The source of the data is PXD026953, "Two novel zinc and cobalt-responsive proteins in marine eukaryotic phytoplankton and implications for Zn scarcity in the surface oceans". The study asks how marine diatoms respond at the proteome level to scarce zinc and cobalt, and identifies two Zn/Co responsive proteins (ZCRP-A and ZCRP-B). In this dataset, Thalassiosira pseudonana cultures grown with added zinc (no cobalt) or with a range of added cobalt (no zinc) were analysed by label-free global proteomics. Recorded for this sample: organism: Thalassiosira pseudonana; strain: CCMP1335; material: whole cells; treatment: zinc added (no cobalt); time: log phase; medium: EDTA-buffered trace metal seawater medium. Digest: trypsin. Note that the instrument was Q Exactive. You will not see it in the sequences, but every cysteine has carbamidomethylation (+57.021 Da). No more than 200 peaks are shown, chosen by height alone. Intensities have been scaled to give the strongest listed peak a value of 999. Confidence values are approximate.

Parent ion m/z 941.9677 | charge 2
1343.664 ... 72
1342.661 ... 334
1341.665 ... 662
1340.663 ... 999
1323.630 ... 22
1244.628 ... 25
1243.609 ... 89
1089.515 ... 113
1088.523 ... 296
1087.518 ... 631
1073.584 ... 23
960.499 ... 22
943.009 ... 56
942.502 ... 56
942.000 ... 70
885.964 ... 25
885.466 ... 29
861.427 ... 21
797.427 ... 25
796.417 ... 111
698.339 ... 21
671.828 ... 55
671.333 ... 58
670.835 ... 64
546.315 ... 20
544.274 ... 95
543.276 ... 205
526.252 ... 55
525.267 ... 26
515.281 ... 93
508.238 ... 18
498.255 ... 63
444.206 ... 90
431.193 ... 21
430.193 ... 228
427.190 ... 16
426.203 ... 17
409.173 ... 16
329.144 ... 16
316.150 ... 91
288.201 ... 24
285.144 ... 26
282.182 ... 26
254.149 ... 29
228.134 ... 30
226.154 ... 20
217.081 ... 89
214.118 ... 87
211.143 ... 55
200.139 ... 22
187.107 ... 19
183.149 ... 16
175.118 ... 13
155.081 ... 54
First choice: TDVNLPGVPENMAQEIR, 0.99
Calculated monoisotopic mass: 1881.9255 Da
Intensity explained: 83%
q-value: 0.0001
Protein match: Eukaryotic translation initiation factor 5A (ief5, B8BWG4)
Residues: 113-129
Neutral mass: 1881.921 Da
Matched peaks:
ion	m/z
int(PG)	155.081
y(1)	175.118
int(LP-CO)	183.149
int(NL-CO)	200.139
int(LP)	211.143
int(VN)	214.118
b(2)	217.081
int(NL)	228.134
int(PGV)	254.149
y(2)	288.201
b(3)	316.150
int(DVN)	329.144
b(4)	430.193
b(4) 13C	431.193
a(5)	515.281
b(5)-H2O	525.267
b(5)-NH3	526.252
b(5)	543.276
y(12)++	670.835
y(12)++ 13C	671.333
b(8)	796.417
b(8) 13C	797.427
y(7)	861.427
y(9)	1087.518
y(9) 13C	1088.523
y(11)	1243.609
y(12)-NH3	1323.630
y(12)	1340.663
y(12) 13C	1341.665
y(12) 13C2	1342.661
y(12) 13C3	1343.664